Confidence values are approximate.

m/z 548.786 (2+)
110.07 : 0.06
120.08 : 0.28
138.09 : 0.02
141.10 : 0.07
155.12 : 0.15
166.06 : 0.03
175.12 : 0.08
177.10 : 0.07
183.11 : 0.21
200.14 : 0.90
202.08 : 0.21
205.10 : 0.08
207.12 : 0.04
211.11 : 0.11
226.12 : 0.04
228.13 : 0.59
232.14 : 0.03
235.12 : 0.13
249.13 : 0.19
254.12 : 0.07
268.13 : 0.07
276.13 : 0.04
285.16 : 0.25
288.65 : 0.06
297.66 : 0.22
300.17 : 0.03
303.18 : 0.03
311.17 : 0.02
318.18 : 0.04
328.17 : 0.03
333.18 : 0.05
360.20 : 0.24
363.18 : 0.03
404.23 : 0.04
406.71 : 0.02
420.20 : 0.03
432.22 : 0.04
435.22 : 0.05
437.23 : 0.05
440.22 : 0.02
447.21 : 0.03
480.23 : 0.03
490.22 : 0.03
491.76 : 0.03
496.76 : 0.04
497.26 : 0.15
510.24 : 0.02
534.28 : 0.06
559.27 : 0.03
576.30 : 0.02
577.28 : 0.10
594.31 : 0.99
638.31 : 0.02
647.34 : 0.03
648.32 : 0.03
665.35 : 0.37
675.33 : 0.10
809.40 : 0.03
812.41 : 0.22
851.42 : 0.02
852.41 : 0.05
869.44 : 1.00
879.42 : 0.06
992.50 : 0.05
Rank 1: NLGFAPHGAGR
Chance of being right: 0.99
Modifications: none; Molecular formula: C48H73N17O13; Monoisotopic mass: 1095.5574 Da; Share of listed intensity explained: 81%; Precursor neutral mass: 1095.557 Da; Order not shown by the fragments: none
Peak identities:
- 869.44: y9
- 594.31: y6
- 200.14: a2
- 228.13: b2
- 665.35: y7
- 120.08: F immonium
- 285.16: b3
- 360.20: y4
- 297.66: y6^2
- 812.41: y8
- 249.13: y5^2
- 497.26: y5
- 235.12: int PH
- 211.11: b2-NH3
- 577.28: y6-NH3
- 175.12: y1
- 205.10: int GF
- 177.10: int GF-CO
- 268.13: b3-NH3
- 110.07: H immonium
- 852.41: y9-NH3
- 333.18: y7^2
- 435.22: y9^2
- 207.12: int PH-CO
- 318.18: int LGF
- 276.13: int GFA
- 432.22: b4
- 404.23: a4
- 480.23: y5-NH3
- 232.14: y2
- 648.32: y7-NH3
- 420.20: int PHGAG
- 303.18: y3
- 363.18: int APHG
- 491.76: y10^2
- 406.71: y8^2

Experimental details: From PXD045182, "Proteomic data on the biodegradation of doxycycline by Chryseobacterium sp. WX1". The sample was prepared from Chryseobacterium sp. P567. Sample conditions: strain: WX1; material: cells; time: 24 h; medium: doxycycline degradation medium. enzyme=trypsin. MS2 spectra: HCD, acquired on Orbitrap Exploris 480.